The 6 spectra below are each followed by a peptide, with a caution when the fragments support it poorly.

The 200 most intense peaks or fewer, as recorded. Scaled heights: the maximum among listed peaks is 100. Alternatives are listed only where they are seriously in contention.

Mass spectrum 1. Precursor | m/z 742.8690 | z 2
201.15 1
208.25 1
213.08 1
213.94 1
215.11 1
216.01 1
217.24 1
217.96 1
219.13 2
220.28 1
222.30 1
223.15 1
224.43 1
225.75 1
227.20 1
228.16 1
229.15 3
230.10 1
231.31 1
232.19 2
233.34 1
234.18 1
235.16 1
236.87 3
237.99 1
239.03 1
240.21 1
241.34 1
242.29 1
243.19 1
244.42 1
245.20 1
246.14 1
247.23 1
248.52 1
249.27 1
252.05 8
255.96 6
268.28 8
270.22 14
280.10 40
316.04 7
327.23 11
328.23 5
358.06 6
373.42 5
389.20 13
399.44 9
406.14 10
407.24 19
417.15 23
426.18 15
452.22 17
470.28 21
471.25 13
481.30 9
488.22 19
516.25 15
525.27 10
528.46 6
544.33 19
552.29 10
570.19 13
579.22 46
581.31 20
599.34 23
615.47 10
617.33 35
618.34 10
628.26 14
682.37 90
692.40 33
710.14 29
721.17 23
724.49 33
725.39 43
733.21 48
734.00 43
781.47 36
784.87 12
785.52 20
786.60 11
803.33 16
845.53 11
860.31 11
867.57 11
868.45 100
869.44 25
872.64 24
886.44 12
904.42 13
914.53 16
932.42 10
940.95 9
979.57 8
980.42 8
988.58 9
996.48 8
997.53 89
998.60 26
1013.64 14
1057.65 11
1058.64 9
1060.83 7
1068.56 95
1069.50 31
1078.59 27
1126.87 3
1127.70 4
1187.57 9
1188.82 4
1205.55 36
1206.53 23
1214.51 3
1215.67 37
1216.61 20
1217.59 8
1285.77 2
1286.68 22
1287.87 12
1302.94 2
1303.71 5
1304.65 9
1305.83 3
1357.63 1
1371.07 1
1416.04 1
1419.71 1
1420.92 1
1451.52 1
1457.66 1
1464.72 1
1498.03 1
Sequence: TPAFAESVTEGDVR[Label:13C(6)] - 99%
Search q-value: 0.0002
Fragment assignments: y8 868.45 | y10 1068.56 | y6 682.37 | y9 997.53 | y2 280.10 | y11 1215.67 | y7 781.47 | b12 1205.55 | b6 617.33 | y13²⁺ 692.40 | y10 iso1 1069.50 | y9 iso1 998.60 | y8 iso1 869.44 | b6-H2O 599.34 | b4 417.15 | b12 iso1 1206.53 | y12 1286.68 | b5-H2O 470.28 | y11 iso1 1216.61 | y5 581.31 | b5 488.22 | y4 452.22 | b8 803.33 | b3 270.22 | a4 389.20 | b9 904.42 | y12 iso1 1287.87 | b9-H2O 886.44 | b6 iso1 618.34 | b12-H2O 1187.57 | b13 1304.65 | b3-H2O 252.05 | b13 iso1 1305.83

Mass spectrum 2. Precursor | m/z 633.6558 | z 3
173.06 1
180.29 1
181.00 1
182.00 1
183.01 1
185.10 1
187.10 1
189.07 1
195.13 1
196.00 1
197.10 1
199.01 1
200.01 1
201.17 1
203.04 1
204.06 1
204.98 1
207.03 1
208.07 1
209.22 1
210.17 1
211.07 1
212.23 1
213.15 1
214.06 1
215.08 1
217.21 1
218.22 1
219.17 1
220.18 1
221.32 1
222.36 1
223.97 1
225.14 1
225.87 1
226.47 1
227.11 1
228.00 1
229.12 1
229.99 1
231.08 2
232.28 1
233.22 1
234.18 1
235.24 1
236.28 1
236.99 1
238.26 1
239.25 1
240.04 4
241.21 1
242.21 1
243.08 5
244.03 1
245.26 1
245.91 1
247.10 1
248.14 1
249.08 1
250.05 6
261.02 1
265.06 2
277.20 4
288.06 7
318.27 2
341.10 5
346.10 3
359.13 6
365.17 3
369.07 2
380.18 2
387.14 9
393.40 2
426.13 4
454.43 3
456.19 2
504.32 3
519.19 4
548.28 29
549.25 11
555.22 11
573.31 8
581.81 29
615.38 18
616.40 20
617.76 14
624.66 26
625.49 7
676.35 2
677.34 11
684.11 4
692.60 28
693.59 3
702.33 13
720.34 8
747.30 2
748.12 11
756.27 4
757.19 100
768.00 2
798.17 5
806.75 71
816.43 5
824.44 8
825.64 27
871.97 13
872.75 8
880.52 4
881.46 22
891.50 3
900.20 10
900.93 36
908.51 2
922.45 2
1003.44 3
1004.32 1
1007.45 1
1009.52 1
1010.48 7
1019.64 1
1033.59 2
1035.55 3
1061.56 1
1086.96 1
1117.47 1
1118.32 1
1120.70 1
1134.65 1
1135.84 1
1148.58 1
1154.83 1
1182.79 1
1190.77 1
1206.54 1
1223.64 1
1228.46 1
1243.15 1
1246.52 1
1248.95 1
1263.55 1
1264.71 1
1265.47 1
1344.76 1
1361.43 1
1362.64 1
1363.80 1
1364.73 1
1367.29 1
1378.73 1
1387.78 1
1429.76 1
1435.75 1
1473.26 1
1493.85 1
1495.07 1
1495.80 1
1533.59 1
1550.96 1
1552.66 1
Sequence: VGMVETNSQDR[Label:13C(6)]PVDDVK[Label:2H(4)] - 99%
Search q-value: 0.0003
Fragment assignments: y13²⁺ 757.19 | y14²⁺ 806.75 | y16²⁺ 900.93 | y15³⁺ 581.81 | y12²⁺ 692.60 | b15²⁺ 825.64 | y15²⁺ 871.97 | y13-H2O²⁺ 748.12 | b4 387.14 | b3 288.06 | y2 250.05 | b15-H2O²⁺ 816.43 | y16-H2O²⁺ 891.50 | y3 365.17 | y6 676.35 | b14²⁺ 768.00 | b4-H2O 369.07

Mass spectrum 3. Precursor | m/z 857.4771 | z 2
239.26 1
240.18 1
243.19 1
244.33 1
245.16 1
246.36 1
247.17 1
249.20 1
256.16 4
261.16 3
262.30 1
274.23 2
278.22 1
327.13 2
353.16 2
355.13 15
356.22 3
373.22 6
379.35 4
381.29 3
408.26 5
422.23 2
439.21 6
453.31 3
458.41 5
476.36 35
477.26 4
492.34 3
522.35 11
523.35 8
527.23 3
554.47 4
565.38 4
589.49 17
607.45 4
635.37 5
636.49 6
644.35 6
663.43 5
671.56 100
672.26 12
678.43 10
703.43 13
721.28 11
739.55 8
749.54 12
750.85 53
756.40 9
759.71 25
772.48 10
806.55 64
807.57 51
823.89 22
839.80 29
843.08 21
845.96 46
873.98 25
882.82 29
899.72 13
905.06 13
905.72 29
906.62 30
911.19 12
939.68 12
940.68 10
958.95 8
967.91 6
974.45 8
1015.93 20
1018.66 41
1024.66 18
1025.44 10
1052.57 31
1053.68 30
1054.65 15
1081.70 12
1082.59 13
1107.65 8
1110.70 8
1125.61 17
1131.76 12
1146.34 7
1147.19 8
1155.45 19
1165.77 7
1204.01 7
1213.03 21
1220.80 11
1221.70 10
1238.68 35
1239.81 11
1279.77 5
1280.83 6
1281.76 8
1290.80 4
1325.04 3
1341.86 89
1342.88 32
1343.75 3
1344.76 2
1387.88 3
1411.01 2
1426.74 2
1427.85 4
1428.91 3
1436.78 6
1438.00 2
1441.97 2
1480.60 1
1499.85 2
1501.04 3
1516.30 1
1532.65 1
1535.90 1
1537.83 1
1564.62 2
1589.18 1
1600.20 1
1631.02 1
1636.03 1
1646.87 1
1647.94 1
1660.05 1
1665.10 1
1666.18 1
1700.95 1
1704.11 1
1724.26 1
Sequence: DASVPLIDVTNLPTPR[Label:13C(6)] - 99%
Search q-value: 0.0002
Fragment assignments: y12²⁺ 671.56 | y12 1341.86 | y9 1018.66 | y4 476.36 | b12 1238.68 | y12 iso1 1342.88 | b11 1125.61 | y5 589.49 | b4-H2O 355.13 | y6 703.43 | y10 1131.76 | b12-H2O 1220.80 | y13²⁺ 721.28 | b12 iso1 1239.81 | b7-H2O 678.43 | b11-H2O 1107.65 | b4 373.22 | b14 1436.78 | y4-H2O 458.41 | b3-H2O 256.16 | y4 iso1 477.26 | b6-H2O 565.38 | y3 379.35 | y2-NH3 261.16 | b3 274.23 | y2 278.22

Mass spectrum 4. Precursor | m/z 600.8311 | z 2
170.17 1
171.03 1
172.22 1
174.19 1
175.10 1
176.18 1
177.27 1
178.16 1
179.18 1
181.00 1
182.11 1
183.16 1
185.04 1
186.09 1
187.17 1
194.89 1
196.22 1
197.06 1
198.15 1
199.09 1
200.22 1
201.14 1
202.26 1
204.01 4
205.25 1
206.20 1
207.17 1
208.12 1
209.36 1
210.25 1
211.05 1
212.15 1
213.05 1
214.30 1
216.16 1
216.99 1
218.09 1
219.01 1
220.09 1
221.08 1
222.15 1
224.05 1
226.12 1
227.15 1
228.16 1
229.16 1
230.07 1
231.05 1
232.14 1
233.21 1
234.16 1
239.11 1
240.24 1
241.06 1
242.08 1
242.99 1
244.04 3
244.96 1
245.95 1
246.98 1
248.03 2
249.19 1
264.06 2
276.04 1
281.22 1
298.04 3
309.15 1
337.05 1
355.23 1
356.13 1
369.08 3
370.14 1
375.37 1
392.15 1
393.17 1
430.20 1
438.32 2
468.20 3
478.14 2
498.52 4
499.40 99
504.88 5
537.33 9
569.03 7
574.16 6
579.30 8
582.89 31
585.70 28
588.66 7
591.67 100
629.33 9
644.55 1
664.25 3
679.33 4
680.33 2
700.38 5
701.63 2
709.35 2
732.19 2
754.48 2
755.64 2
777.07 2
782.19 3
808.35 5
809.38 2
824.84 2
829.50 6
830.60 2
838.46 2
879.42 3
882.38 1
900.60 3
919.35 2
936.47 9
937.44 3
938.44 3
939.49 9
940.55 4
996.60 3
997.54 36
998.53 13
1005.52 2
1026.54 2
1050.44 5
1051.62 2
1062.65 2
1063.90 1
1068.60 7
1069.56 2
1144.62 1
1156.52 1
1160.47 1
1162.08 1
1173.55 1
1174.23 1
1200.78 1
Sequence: K[Label:2H(4)]ETEGDVTSVK[Label:2H(4)] - 80%
Fragment assignments: parent-H2O²⁺ 591.67 | y5 537.33 | y9 939.49 | y10 1068.60 | y9 iso1 940.55 | b6 664.25 | b2-H2O 244.04 | y7 709.35 | y4 438.32 | y10 iso1 1069.56

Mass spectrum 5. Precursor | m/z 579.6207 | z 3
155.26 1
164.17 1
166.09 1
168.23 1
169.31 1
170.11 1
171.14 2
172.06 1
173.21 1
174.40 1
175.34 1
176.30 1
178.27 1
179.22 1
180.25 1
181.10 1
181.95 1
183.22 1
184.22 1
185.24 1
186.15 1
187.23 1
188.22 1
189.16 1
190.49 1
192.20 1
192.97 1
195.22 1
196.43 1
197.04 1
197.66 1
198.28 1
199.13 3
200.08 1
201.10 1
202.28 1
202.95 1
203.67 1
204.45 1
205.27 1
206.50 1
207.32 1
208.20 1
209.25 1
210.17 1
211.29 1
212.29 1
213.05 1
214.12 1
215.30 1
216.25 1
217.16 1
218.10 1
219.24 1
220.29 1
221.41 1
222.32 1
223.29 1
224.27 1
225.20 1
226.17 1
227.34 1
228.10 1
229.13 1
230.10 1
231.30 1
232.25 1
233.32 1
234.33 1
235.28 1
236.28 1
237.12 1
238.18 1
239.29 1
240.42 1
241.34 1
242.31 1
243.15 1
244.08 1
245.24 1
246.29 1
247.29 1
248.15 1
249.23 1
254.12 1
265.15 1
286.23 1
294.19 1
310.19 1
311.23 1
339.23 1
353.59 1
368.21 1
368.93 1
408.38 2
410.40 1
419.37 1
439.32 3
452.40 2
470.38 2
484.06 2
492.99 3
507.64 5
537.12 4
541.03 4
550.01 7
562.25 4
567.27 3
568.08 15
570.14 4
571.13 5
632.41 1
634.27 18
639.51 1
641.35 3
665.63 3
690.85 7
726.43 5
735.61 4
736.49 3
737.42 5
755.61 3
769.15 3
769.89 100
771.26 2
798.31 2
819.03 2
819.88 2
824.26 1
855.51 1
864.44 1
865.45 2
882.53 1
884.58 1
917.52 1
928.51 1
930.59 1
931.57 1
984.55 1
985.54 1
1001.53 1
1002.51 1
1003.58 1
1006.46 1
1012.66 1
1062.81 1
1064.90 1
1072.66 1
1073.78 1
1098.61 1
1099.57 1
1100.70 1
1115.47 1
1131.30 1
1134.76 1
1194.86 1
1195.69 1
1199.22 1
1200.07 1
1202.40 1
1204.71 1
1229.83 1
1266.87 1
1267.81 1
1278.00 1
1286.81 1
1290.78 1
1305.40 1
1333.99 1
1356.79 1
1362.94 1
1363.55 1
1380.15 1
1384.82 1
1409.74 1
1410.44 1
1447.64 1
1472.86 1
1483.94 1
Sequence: ER[Label:13C(6)]DFTSLENTVEER[Label:13C(6)] - 30%
Fragment assignments: b13-H2O²⁺ 769.89 | b9²⁺ 550.01 | b8²⁺ 492.99 | y3 439.32

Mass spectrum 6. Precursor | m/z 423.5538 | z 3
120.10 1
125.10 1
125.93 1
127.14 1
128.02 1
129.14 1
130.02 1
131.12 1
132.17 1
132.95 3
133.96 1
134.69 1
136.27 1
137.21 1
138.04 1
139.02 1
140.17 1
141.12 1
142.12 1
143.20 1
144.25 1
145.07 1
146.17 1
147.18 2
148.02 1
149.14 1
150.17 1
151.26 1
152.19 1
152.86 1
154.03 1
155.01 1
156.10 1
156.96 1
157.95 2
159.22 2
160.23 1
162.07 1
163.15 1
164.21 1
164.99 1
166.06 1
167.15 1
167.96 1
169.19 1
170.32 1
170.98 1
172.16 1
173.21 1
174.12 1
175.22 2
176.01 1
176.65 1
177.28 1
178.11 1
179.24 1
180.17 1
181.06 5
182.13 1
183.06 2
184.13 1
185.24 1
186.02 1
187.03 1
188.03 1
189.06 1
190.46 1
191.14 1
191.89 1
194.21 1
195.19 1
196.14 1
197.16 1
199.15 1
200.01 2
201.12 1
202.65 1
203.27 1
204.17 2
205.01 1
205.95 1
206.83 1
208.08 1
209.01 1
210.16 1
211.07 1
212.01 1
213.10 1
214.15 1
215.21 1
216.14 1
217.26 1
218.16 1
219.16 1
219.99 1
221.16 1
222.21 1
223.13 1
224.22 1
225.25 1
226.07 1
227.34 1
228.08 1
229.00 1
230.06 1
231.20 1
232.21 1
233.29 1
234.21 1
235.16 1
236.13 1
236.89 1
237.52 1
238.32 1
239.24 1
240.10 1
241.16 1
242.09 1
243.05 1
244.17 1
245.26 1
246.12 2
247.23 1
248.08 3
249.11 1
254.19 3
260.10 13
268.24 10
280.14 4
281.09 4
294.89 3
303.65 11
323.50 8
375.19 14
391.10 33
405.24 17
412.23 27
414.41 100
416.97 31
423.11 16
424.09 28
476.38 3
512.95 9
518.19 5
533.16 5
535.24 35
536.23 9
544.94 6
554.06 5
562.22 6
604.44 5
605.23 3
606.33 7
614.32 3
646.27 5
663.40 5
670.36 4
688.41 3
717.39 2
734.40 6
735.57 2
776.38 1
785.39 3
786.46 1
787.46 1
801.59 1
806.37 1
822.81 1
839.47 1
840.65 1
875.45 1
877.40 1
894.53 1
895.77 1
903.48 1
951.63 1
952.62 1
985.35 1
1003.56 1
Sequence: R[Label:13C(6)]PFQAQC[Carbamidomethyl]GHR[Label:13C(6)] - 99%
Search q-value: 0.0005
Fragment assignments: y4 535.24 | y3 375.19 | b2 260.10 | b5²⁺ 303.65 | b4²⁺ or y4²⁺ 268.24 | y4 iso1 536.23 | b5 606.33 | y5 663.40 | y5-NH3 646.27 | y9²⁺ 554.06 | y1 181.06 | b8²⁺ 476.38

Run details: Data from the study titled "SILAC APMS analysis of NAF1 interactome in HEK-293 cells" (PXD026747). The analysed material came from Homo sapiens. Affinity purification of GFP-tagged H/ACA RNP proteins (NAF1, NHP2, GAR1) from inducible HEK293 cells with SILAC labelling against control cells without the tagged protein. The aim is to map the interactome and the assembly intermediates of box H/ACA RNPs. Proteins were subjected to digestion with trypsin. Recorded on LTQ Orbitrap Elite. Low-resolution MS/MS; allow 0.5 m/z on fragment masses.